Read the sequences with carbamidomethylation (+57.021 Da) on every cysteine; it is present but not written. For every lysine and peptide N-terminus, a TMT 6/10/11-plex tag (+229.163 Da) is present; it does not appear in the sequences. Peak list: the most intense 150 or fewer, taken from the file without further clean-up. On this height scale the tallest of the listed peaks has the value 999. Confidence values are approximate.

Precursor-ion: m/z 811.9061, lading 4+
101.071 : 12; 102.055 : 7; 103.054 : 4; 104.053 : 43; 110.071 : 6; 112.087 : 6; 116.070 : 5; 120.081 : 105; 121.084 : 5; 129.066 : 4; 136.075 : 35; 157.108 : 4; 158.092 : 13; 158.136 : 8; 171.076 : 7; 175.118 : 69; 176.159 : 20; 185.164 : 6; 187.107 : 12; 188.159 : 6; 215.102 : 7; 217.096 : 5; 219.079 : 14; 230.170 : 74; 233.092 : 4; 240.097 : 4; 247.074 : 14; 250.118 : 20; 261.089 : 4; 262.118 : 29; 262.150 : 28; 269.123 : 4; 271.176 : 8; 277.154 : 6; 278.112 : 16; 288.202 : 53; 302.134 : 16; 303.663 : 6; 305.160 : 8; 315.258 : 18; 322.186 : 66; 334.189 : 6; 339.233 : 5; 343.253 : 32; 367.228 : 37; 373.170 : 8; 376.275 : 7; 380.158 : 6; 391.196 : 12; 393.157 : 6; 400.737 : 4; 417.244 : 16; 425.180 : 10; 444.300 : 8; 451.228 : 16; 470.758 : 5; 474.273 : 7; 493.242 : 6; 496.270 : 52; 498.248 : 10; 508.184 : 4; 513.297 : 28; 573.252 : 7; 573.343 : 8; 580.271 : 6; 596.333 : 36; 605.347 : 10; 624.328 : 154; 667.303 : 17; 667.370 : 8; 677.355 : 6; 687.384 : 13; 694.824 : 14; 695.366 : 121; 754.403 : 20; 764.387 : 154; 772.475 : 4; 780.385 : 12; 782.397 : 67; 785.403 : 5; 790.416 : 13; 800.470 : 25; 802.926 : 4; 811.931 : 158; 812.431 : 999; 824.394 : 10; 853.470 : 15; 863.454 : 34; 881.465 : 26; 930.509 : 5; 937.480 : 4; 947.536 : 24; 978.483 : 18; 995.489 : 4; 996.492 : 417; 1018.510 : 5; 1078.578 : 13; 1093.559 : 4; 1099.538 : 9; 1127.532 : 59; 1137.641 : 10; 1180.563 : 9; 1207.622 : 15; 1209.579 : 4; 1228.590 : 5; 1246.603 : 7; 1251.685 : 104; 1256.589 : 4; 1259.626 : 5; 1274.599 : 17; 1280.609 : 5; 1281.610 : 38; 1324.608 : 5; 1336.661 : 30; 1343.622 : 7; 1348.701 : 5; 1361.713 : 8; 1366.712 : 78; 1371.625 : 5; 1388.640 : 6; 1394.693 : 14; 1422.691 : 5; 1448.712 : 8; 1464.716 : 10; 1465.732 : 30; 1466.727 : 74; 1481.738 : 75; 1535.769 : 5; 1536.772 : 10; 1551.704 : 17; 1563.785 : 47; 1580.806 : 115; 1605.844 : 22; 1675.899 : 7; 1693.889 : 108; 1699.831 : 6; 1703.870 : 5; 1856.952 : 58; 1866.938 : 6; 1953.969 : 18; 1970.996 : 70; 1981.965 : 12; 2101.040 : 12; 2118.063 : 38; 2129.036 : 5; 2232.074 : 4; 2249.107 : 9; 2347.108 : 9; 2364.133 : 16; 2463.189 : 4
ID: HEQASVDMFNYLVDDNKLSEEFR, 99%
PTMs: only the fixed ones; Formula: C137[13C]8H220N34[15N]2O46S; Mass error: +1.3 ppm; Share of listed intensity explained: 58%; Backbone bonds with an ion: 22 of 22; Source protein: Deoxynucleoside triphosphate triphosphohydrolase SAMHD1 (NEMVEDRAFT_v1g246030, A7SLH5); Order not fixed by the main ion series: none
Fragment assignments: imm(Q) (101.071), imm(E) (102.055), imm(M) (104.053), imm(H) (110.071), imm(R-NH3) (112.087), imm(F) (120.081), imm(F) 13C (121.084), imm(Y) (136.075), y(1)-H2O (157.108), y(1)-NH3 (158.092), y(1) (175.118), SV internal (187.107), VD internal (215.102), DM-CO internal (219.079), intact tag (230.170), DM internal (247.074), NY-CO internal (250.118), FN internal (262.118), YL internal (277.154), NY internal (278.112), SVD internal (302.134), b(3)-H2O^2 (303.663), y(2)-NH3 (305.160), y(2) (322.186), a(1) (339.233), b(1) (367.228), ASVD internal (373.170), NYL internal (391.196), MFN internal (393.157), FNY internal (425.180), y(3) (451.228), b(2) (496.270), DMFN internal (508.184), y(4) (580.271), a(3) (596.333), b(3) (624.328), y(5) (667.303), a(4) (667.370), b(4)-H2O (677.355), b(10)^2 (694.824), b(4) (695.366), a(5) (754.403), b(5)-H2O (764.387), y(6) (780.385), b(5) (782.397), a(6) (853.470), b(6)-H2O (863.454), b(6) (881.465), b(7)-H2O (978.483), b(7) (996.492), a(8) (1099.538), b(8) (1127.532), y(7) (1137.641), a(9) (1246.603), y(8) (1251.685), b(9)-H2O (1256.589), b(9) (1274.599), y(9)-H2O (1348.701), y(9) (1366.712), b(10)-NH3 (1371.625), b(10) (1388.640), y(10)-NH3 (1464.716), y(10) (1481.738), b(11) (1551.704), y(11)-NH3 (1563.785), y(11) (1580.806), y(12) (1693.889), y(13) (1856.952), y(14)-NH3 (1953.969), y(14) (1970.996), y(15)-NH3 (2101.040), y(15) (2118.063), y(16)-NH3 (2232.074), y(16) (2249.107), y(17)-NH3 (2347.108), y(17) (2364.133), y(18) (2463.189)

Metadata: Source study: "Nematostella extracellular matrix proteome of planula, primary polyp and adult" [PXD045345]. The sample analysed here came from Nematostella vectensis. The sample: material: decellularized mesoglea (extracellular matrix). Digestion enzyme: trypsin. What were the spectra measured on? Q Exactive.